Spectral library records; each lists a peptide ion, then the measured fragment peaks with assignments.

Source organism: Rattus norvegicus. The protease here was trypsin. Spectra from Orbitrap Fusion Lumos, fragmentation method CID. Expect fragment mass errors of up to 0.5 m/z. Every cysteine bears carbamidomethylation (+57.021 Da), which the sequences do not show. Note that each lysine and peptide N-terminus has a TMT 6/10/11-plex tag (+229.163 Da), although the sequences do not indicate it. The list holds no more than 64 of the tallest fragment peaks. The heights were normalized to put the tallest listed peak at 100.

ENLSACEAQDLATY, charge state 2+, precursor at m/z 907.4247
• 354.2:3.5 "y3"
• 473.4:2.6 "b2"
• 582.2:3.6 "y5"
• 586.3:9.5 "b3"
• 665.4:4.7
• 670.3:2.9
• 671.2:2.9
• 673.4:3.7 "b4"
• 674.3:29.6
• 701.0:2.7
• 712.5:3.1
• 717.0:3.6
• 721.9:4.6
• 730.9:49.0
• 732.0:2.6
• 743.6:3.1
• 744.5:8.3 "b5"
• 757.6:10.4
• 766.4:100.0
• 767.3:3.3
• 776.4:2.7
• 777.6:2.8
• 781.4:3.7 "y7"
• 788.4:5.6
• 792.4:3.9
• 795.0:2.5
• 803.1:2.8
• 808.1:13.0
• 809.3:4.1
• 816.1:3.2
• 816.9:74.2
• 817.7:3.1
• 827.9:2.5
• 843.4:4.0
• 854.9:5.0
• 858.3:3.1
• 862.9:6.1
• 871.5:3.0
• 874.5:3.8
• 875.6:7.2
• 876.4:3.6
• 877.0:2.9
• 880.3:2.6
• 885.7:7.8
• 886.6:8.8 "b6-H2O"
• 889.3:31.5
• 890.4:5.3
• 891.6:3.3
• 898.4:79.9 "prec-H2O++"
• 899.2:5.0
• 988.0:3.3
• 1026.5:2.4
• 1033.5:9.9 "b7"
• 1070.5:6.2 "y9"
• 1104.6:7.5 "b8"
• 1133.8:5.6
• 1176.9:4.2
• 1177.7:12.5
• 1228.5:7.4 "y11"
• 1232.6:12.4 "b9"
• 1347.7:8.5 "b10"
• 1455.7:2.5 "y13"
• 1460.7:13.3 "b11"
• 1531.8:10.7 "b12"
Est. probability: 0.99